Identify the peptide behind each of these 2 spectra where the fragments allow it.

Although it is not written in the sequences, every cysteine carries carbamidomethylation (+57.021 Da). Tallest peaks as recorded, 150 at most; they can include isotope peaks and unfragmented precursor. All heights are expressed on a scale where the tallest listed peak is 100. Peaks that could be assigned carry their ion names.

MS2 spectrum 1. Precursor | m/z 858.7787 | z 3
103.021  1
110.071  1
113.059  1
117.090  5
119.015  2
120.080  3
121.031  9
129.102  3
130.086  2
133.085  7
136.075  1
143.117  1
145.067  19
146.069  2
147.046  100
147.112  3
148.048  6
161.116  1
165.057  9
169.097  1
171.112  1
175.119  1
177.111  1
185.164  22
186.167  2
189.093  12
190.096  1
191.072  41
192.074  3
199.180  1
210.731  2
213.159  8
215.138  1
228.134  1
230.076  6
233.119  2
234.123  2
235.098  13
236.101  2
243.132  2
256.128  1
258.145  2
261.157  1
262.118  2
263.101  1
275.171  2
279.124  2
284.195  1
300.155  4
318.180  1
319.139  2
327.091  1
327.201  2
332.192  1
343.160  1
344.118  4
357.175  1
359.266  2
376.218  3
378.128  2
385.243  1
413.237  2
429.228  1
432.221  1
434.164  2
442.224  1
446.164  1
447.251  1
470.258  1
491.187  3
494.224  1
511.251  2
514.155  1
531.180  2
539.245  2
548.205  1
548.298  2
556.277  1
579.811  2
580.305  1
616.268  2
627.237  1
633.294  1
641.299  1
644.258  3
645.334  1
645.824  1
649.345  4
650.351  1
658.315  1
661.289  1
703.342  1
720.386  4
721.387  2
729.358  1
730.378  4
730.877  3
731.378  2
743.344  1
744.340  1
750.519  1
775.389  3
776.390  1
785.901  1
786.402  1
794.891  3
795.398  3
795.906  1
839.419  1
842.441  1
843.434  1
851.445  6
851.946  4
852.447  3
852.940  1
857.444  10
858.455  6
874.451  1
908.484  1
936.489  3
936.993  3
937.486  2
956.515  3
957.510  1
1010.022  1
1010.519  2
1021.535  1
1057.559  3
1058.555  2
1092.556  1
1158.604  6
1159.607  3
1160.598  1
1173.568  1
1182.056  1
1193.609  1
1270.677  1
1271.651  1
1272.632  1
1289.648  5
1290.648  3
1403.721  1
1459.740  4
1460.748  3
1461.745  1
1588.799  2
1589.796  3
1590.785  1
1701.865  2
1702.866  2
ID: unassigned

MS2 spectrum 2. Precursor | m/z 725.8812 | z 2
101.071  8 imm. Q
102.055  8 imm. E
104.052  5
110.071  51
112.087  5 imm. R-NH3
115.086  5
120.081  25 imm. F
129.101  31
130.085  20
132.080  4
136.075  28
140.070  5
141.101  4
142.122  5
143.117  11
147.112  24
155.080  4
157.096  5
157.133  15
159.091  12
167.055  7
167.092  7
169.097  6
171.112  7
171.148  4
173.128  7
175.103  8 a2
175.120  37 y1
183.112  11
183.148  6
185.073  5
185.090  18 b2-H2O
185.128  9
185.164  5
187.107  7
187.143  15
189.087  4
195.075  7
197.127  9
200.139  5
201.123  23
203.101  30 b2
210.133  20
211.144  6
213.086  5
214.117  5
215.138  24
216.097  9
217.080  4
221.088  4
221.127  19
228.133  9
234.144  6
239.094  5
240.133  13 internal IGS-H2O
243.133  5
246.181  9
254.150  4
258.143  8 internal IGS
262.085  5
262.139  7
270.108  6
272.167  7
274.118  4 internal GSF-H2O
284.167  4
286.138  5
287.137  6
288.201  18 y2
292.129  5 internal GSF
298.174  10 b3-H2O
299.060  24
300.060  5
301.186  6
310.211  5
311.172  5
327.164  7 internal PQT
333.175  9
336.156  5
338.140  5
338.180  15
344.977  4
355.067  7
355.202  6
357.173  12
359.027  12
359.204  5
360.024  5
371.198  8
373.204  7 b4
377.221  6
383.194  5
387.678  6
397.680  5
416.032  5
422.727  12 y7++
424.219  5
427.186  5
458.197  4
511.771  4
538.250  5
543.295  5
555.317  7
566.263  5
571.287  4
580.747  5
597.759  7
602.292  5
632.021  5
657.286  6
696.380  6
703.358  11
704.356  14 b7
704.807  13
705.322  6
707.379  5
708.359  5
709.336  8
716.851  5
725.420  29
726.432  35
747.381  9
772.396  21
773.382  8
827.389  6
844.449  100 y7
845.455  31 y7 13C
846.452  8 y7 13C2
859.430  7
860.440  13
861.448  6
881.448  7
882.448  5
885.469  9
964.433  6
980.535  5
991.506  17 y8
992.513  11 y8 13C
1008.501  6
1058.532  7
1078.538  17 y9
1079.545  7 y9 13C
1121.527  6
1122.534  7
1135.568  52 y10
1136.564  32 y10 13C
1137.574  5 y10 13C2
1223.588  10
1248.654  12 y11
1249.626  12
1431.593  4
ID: TTIGSFPQTTEIR
Match probability: 0.99
Not ruled out: none
Formula: C63H103N17O22

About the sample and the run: The protease used was trypsin. Spectra from Q Exactive HF-X.